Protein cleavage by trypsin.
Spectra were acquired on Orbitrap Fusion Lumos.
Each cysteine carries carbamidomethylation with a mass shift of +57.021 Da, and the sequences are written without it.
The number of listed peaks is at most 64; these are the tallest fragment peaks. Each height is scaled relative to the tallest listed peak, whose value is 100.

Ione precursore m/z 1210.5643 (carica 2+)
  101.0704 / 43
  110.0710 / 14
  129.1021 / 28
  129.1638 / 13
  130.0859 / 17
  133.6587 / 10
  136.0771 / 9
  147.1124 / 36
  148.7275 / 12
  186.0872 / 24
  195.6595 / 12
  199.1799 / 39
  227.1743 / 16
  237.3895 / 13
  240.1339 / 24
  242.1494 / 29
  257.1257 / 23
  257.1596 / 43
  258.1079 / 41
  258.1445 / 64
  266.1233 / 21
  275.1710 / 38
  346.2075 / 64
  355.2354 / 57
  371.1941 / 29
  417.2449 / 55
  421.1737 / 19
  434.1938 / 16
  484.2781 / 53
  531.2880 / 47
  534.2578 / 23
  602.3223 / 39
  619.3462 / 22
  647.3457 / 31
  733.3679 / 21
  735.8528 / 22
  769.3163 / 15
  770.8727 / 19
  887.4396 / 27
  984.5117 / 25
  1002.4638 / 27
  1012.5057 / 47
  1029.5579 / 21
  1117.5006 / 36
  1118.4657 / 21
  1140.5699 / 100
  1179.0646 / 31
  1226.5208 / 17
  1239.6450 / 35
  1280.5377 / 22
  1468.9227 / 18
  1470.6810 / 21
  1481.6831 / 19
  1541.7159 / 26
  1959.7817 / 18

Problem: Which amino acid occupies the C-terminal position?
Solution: K (lysine).

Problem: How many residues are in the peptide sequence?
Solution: 21 amino acid residues.

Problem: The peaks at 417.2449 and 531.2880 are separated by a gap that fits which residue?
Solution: It works out to 114.0431, which fits asparagine (N) (residue mass 114.0429).

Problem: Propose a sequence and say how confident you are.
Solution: ILQEYVEHQVDDAM(+15.99)MANAAQK (fairly high)

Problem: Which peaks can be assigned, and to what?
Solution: imm. Q at 101.0704 | imm. H at 110.0710 | y1-18 at 129.1021 | y1-17 at 130.0859 | imm. Y at 136.0771 | y1 at 147.1124 | internal-AN at 186.0872 | a2 at 199.1799 | b2 at 227.1743 | internal-LQ at 242.1494 | internal-ANA at 257.1257 | y2-18 at 257.1596 | internal-QE at 258.1079 | y2-17 at 258.1445 | internal-HQ at 266.1233 | y2 at 275.1710 | y3 at 346.2075 | b3 at 355.2354 | internal-LQE at 371.1941 | y4 at 417.2449 | internal-QEY at 421.1737 | b4 at 484.2781 | y5 at 531.2880 | internal-LQEY at 534.2578 | y6 at 602.3223 | a5 at 619.3462 | b5 at 647.3457 | y7 at 733.3679 | b13^2 at 770.8727 | y9-64 at 887.4396 | a8 at 984.5117 | b17^2 at 1002.4638 | b8 at 1012.5057 | y11-64 at 1117.5006 | b9 at 1140.5699 | b10 at 1239.6450 | y12 at 1280.5377 | y14-64 at 1481.6831

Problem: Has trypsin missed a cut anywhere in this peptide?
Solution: It has none.

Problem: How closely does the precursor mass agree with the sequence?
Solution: theoretical_mz=1210.5647; error=-0.3 ppm.

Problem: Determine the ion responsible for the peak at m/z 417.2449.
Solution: m/z 417.2449 is identified as y4, representing the last 4 residues (AAQK), charge 1+.